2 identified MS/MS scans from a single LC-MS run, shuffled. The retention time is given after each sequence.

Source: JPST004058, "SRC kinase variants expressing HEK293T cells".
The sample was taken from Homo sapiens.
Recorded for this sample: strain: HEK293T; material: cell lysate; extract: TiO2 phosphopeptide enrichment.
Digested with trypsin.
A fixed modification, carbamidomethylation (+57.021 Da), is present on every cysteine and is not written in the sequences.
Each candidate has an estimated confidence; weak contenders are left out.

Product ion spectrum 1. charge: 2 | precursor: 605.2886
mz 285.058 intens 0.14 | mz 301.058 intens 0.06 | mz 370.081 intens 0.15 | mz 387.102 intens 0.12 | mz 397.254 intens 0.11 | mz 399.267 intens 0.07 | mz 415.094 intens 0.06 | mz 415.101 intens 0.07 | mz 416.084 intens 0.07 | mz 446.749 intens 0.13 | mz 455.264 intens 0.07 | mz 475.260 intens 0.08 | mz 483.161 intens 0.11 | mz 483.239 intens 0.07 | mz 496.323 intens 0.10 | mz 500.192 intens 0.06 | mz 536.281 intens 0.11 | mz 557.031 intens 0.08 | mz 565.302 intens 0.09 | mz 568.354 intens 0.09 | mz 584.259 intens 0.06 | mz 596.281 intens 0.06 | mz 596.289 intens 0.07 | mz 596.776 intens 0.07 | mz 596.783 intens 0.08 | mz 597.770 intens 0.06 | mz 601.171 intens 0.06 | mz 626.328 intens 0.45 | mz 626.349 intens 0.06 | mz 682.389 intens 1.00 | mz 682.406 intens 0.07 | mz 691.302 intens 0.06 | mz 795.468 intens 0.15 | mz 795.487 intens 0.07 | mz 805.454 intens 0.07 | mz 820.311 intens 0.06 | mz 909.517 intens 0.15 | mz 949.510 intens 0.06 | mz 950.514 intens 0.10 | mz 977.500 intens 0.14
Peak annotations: [(397.254, "y3"), (496.323, "y4"), (682.389, "y6"), (795.468, "y7"), (909.517, "y8"), (455.264, "y8^2"), (301.058, "b2"), (415.101, "b3"), (446.749, "y8-NH3^2"), (949.510, "y9-NH3"), (475.260, "y9-NH3^2"), (387.102, "a3"), (596.281, "prec-H2O^2"), (596.776, "prec-NH3^2"), (596.783, "prec-H2O^2 13C")]
Top candidate: Y(+79.97)GNIDAVHLK (firm)
Eluted at 25.4 min

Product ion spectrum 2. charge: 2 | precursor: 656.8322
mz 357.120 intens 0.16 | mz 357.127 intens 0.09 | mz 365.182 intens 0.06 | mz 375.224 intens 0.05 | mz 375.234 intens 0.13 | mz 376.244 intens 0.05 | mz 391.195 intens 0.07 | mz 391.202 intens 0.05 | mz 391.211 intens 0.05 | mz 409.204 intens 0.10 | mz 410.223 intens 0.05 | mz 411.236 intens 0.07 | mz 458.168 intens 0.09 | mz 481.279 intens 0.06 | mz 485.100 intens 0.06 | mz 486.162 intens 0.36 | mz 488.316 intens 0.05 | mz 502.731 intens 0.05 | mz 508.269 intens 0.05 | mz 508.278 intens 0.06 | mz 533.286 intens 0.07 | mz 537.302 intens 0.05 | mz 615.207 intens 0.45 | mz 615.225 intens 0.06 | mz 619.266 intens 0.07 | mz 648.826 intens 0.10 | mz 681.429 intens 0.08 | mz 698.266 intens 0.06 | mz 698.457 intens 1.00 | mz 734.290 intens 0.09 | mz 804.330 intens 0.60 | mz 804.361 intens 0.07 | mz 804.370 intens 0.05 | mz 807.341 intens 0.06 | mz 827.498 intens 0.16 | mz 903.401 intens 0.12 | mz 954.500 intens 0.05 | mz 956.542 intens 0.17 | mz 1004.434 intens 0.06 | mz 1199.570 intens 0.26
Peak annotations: [(375.234, "y3"), (488.316, "y4"), (698.457, "y6"), (827.498, "y7"), (956.542, "y8"), (1199.570, "y9"), (357.120, "b2"), (486.162, "b3"), (615.207, "b4"), (681.429, "y6-NH3"), (807.341, "b6-H2O"), (458.168, "a3")]
Top candidate: IY(+79.97)EEPIILSR (firm)
Eluted at 37.6 min